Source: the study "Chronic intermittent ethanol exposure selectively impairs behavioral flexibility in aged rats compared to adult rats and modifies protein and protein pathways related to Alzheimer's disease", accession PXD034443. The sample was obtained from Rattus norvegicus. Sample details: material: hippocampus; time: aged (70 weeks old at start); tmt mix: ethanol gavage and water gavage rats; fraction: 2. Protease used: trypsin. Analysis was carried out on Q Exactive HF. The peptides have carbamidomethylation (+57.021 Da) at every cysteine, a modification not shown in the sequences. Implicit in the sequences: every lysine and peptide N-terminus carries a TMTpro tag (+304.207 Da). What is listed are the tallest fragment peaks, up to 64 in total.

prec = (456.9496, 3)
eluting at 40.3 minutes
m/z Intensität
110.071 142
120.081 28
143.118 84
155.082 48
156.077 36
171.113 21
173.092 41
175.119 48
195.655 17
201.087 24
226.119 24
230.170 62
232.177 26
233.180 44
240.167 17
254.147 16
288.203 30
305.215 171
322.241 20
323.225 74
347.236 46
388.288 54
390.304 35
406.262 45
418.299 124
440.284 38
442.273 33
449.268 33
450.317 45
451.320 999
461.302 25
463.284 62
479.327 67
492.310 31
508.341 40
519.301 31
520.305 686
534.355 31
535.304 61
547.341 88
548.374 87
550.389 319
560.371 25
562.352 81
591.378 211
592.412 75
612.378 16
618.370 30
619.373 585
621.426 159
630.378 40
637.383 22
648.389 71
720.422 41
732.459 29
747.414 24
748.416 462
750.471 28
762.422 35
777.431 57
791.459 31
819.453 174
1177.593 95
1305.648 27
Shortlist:
- TGGVEAVK (99%)
Mods: only the fixed ones; Formula: C48[13C]14H107N11[15N]4O18; Precursor mass error: +0.0 ppm; Matched intensity: 67%
Ions assigned: {"143.118": "int(AV-28)", "171.113": "int(AV)", "173.092": "int(EA-28)", "201.087": "int(EA)", "305.215": "intact tag", "406.262": "b1", "451.320": "y1", "463.284": "b2", "492.310": "a3", "520.305": "b3", "550.389": "y2", "591.378": "a4", "619.373": "b4", "621.426": "y3", "720.422": "a5", "732.459": "y4-18", "748.416": "b5", "750.471": "y4", "791.459": "a6", "819.453": "b6"}